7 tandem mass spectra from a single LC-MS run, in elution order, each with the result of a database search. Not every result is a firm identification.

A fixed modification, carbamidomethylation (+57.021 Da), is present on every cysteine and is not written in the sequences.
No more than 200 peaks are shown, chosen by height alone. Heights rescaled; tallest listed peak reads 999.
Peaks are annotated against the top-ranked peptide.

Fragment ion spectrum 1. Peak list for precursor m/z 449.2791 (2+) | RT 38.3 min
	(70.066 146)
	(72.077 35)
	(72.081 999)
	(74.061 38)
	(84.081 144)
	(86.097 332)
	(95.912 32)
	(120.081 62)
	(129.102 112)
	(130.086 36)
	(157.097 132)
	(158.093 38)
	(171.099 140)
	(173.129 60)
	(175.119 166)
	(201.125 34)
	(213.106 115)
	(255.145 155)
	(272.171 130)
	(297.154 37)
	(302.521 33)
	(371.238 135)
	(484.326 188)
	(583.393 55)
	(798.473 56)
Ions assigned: {"175.119": "y1+", "272.171": "y2+", "371.238": "y3+", "484.326": "y4+", "583.393": "y5+", "798.473": "y8+", "157.097": "b2+", "158.093": "y1-NH3+", "255.145": "y2-NH3+", "297.154": "b4-H2O+", "129.102": "a2+", "173.129": "int. TV-CO", "201.125": "int. TV", "70.066": "Imm-P", "72.081": "Imm-V", "74.061": "Imm-T", "86.097": "Imm-L/I"}
Rank 1: VGGTVLVPR (0.99)
Monoisotopic mass: 896.5444 Da
Measured neutral mass: 896.544 Da
Order not shown by the fragments: G3-T4

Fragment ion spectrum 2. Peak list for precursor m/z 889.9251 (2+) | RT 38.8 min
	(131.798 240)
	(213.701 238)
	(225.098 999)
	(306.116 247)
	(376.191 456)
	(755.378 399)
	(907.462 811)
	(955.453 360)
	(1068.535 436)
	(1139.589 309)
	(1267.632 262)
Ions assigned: {"376.191": "y4+", "755.378": "y7+", "955.453": "y9+", "1068.535": "y10+", "1139.589": "y11+", "1267.632": "y12+", "225.098": "b2+"}
Rank 1: HSESAQAIAEHLEGSGR (0.90)
Monoisotopic mass: 1777.8343 Da
Measured neutral mass: 1777.836 Da
Order not shown by the fragments: H1-S2, E3-A5, A9-E10, H11-E13, G14-R17

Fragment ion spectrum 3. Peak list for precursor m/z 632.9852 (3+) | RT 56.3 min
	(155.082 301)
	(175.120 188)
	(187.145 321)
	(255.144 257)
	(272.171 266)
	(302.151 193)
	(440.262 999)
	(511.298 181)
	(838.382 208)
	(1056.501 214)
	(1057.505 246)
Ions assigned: {"175.120": "y1+", "272.171": "y2+", "440.262": "y4+", "511.298": "y5+", "1056.501": "y11+", "255.144": "y2-NH3+", "155.082": "int. PG", "302.151": "int. PGF", "1057.505": "y11+ iso1"}
Rank 1: GVPGFFVHGSNDTAAPAPR (0.90)
Monoisotopic mass: 1895.9278 Da
Measured neutral mass: 1895.934 Da
Order not shown by the fragments: G1-H8, G9-A14, P16-A17

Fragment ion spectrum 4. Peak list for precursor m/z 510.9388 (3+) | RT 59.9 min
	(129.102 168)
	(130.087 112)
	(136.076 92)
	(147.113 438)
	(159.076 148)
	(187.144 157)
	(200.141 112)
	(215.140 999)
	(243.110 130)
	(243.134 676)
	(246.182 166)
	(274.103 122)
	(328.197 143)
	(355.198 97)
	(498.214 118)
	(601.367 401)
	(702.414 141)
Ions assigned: {"147.113": "y1+", "246.182": "y2+", "601.367": "y6+", "702.414": "y7+", "243.134": "b2+", "129.102": "y1-H2O+", "130.087": "y1-NH3+", "215.140": "a2+", "159.076": "int. TG", "243.110": "int. GAN", "274.103": "int. TGD"}
Rank 1: LELTGDEATGANIVK (0.90)
Monoisotopic mass: 1529.7937 Da
Measured neutral mass: 1529.795 Da
Order not shown by the fragments: L1-E2, L3-A8, G10-I13

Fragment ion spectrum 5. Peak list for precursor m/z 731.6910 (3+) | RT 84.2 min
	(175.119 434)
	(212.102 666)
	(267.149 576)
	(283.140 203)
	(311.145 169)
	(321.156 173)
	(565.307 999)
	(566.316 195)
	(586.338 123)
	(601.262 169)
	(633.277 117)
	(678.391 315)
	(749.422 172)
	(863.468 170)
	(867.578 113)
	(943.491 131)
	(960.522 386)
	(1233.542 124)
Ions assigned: {"175.119": "y1+", "565.307": "y5+", "678.391": "y6+", "749.422": "y7+", "863.468": "y8+", "960.522": "y9+", "633.277": "b6+", "1233.542": "b12+", "321.156": "y2-NH3+", "943.491": "y9-NH3+", "267.149": "a2+", "212.102": "int. PN", "283.140": "int. PNA", "601.262": "int. PLSGMD"}
Rank 1: FFGSGHPLSGMDPNALGAVYR (0.90)
Monoisotopic mass: 2192.0473 Da
From protein: Protein translocase subunit SecD (secD, A0A4Y3QL07)
Protein positions: 497-517
Measured neutral mass: 2192.051 Da
Order not shown by the fragments: F1-H6, P7-D12, G17-Y20

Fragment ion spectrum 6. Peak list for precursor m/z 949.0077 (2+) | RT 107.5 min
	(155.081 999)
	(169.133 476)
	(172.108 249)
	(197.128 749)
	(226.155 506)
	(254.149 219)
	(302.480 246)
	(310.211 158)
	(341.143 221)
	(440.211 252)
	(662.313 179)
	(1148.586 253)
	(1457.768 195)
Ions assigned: {"662.313": "y7+", "1148.586": "y11+", "341.143": "b4+", "440.211": "b5+"}
Rank 1: ADPGVPVIPYLLGAGTDNK (0.60)
Measured neutral mass: 1896.001 Da

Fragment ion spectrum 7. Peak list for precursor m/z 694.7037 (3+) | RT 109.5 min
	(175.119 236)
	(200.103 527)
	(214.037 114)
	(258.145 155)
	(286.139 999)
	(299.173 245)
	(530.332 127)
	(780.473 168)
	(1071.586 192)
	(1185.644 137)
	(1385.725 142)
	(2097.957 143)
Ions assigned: {"175.119": "y1+", "530.332": "y4+", "780.473": "y6+", "1071.586": "y9+", "1185.644": "y10+", "1385.725": "y12+", "286.139": "b3+", "258.145": "a3+", "200.103": "int. AQ", "299.173": "int. AQV"}
Rank 1: DGLIAQVAENGAYLHELLR (0.90)
Monoisotopic mass: 2081.0906 Da
Measured neutral mass: 2081.089 Da
Order not shown by the fragments: D1-L3, I4-V7, A8-E9, G11-Y13, L14-H15, E16-L18

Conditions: The sample comes from Microbacterium sp. LEw-1055. Sample details: strain: Viu22. Protease: trypsin. Which instrument? Q Exactive HF.